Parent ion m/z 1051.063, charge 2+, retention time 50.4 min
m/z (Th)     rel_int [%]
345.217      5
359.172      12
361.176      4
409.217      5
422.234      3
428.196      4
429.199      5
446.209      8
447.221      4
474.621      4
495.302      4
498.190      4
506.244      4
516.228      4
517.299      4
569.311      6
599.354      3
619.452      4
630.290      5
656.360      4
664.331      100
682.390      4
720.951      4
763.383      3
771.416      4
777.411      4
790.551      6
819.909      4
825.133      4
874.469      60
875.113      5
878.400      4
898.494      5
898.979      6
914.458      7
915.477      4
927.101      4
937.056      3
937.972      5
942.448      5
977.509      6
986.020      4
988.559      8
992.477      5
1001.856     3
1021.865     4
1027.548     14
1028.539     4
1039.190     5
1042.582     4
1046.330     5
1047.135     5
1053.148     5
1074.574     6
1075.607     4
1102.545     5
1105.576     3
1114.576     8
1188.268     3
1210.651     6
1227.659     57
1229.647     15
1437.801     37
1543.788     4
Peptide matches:
1) LLEGEESRISLPLPNFSSL [strong]
Mods: none
Molecular formula: C94H153N23O31
Calculated mass: 2100.1103 Da
Neutral mass: 2100.111 Da
Cleavage: one end was not made by the enzyme
Assignments:
664.331  y6
777.411  y7
874.469  y8
1074.574  y10
937.972  y17²⁺
914.458  b8
1027.548  b9
1114.576  b10
1227.659  b11
1437.801  b13
898.494  b16²⁺
771.416  y14-H2O²⁺
986.020  y18-NH3²⁺
1210.651  b11-NH3
359.172  int(PNF)
429.199  int(LEGE)
569.311  int(PLPNF)

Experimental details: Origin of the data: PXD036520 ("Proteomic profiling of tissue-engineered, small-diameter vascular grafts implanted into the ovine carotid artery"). Sample: Ovis aries. Protease used: trypsin. Mass spectrometer: timsTOF Pro.